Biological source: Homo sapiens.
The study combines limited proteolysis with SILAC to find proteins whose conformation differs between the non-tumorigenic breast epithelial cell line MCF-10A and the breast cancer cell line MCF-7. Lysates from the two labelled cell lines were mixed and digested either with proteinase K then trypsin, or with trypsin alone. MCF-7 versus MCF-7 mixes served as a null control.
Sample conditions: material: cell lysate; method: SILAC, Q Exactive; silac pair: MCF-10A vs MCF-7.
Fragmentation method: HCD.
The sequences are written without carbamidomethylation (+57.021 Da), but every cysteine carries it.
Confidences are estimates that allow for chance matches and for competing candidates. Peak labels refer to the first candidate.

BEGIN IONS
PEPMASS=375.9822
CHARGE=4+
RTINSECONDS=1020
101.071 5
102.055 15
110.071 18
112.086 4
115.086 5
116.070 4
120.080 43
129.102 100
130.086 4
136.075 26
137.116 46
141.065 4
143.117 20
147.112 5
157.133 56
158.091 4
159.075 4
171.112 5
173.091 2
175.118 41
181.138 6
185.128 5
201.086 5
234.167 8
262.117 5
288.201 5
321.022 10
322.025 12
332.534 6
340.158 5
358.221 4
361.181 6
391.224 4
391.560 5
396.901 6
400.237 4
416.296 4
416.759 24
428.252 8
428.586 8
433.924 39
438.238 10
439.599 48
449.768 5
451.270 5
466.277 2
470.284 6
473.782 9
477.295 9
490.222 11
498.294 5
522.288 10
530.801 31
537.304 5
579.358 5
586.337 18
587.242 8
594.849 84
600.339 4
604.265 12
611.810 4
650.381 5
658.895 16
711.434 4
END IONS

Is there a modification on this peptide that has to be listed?
No modifications to list.

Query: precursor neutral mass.
1499.900 Da, found by subtracting 1.00728 from the m/z and multiplying the difference by 4.

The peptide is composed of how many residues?
Residues: 12.

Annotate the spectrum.
175.118 (y1) | 288.201 (y2) | 579.358 (y4) | 416.759 (y6++) | 473.782 (y7++) | 530.801 (y8++) | 594.849 (y9++) | 396.901 (y9+++) | 658.895 (y10++) | 439.599 (y10+++) | 477.295 (y11+++) | 358.221 (y11++++) | 185.128 (b2) | 158.091 (y1-NH3) | 522.288 (y8-NH3++) | 586.337 (y9-NH3++) | 650.381 (y10-NH3++) | 157.133 (a2) | 112.086 (R-NH3 immonium) | 136.075 (Y immonium)

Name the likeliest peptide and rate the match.
  AIKKNNPRKYLR	99%